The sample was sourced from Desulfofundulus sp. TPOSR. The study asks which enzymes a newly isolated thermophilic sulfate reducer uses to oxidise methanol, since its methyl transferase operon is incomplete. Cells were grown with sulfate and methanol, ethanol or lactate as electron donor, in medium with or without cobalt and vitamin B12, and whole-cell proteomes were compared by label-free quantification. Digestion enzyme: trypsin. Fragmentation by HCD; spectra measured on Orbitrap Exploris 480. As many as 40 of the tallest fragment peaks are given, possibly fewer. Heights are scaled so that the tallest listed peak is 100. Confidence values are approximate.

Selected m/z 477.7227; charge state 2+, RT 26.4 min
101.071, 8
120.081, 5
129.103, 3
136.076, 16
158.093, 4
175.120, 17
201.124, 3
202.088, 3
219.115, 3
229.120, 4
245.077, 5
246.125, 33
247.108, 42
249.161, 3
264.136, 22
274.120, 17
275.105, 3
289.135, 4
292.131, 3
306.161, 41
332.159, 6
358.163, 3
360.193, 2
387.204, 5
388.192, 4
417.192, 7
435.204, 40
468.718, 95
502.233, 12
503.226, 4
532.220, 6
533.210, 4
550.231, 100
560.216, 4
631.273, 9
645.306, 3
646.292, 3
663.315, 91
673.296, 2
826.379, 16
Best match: QYLDEMR 0.99
Mods: none; Elemental formula: C40H63N11O14S; Precursor error: +3.3 ppm; Matched intensity: 84%; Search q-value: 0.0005; Observed mass: 953.431 Da; Peptide ends: one end was not made by the enzyme
Fragment ions:
101.07: a1+
136.08: imm(Y)
158.09: y1-NH3+
175.12: y1+
201.12: int. LD-CO
229.12: int. LD
245.08: int. DE
264.14: a2+
274.12: b2-H2O+
275.11: b2-NH3+
289.14: y2-NH3+
292.13: b2+
306.16: y2+
332.16: y5++
358.16: int. LDE
387.20: b3-H2O+
388.19: b3-NH3+
417.19: y3-H2O+
435.20: y3+
468.72: prec-H2O++
502.23: b4-H2O+
532.22: y4-H2O+
533.21: y4-NH3+
550.23: y4+
631.27: b5-H2O+
645.31: y5-H2O+
646.29: y5-NH3+
663.32: y5+
826.38: y6+